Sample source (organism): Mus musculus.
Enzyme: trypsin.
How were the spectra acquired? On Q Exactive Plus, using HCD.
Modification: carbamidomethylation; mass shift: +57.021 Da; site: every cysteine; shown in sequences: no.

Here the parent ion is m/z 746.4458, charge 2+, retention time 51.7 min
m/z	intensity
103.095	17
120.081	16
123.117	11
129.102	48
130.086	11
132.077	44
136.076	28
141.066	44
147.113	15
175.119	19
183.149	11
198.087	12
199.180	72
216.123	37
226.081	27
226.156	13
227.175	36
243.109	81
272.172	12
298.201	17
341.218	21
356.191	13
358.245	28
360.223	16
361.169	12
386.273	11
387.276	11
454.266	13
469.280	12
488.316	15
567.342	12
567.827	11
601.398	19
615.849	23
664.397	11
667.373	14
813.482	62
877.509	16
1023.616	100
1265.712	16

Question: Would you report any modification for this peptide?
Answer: No, none.

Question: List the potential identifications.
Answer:
- LINQPLPDLKNVK (0.99)

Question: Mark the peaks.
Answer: [(129.102, "y(1)-H2O"), (130.086, "y(1)-NH3"), (147.113, "y(1)"), (199.180, "a(2)"), (227.175, "b(2)"), (243.109, "NQ internal"), (341.218, "b(3)"), (356.191, "INQ internal"), (360.223, "y(3)"), (454.266, "PDLK internal"), (469.280, "b(4)"), (488.316, "y(4)"), (567.342, "y(10)-H2O^2+"), (567.827, "y(10)-NH3^2+"), (601.398, "y(5)"), (664.397, "b(12)-H2O^2+"), (667.373, "PDLKNV internal"), (813.482, "y(7)"), (1023.616, "y(9)"), (1265.712, "y(11)")]

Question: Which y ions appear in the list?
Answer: y1, y3, y4, y5, y7, y9 and y11.